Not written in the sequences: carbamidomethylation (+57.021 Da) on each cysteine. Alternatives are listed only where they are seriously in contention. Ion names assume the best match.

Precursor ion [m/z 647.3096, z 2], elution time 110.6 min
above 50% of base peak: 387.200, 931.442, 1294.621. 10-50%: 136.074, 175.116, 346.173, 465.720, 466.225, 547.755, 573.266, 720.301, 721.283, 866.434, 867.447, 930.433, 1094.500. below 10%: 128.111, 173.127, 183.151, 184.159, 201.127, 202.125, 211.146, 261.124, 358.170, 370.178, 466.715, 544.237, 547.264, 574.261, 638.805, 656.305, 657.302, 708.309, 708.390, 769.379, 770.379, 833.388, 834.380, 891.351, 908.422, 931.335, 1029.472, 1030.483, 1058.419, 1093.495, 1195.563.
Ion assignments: 136.074 [immonium Y]; 173.127 [a2]; 175.116 [y1]; 183.151 [internal-PI-CO]; 201.127 [b2]; 211.146 [internal-PI]; 261.124 [internal-YP]; 346.173 [b3-H2O]; 370.178 [y3-NH3]; 387.200 [y3]; 465.720 [y8 2+]; 573.266 [y5]; 638.805 [p-NH3 2+]; 656.305 [y6-CH4SO]; 720.301 [y6]; 833.388 [y7]; 866.434 [y8-CH4SO]; 930.433 [y8]; 1093.495 [y9]
Best hit: VTYPIM[Oxidation]ADPDR - near certain
PTMs: oxidation on M6
Chemical formula: C56H88N14O19S
Explained intensity: 51%
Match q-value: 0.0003

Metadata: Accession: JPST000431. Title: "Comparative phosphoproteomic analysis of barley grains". Recorded for this sample: organism: Hordeum vulgare; material: seed embryo; extract: phosphopeptide enrichment (HAMMOC). Proteins were subjected to digestion with trypsin. Instrument used: TripleTOF 5600.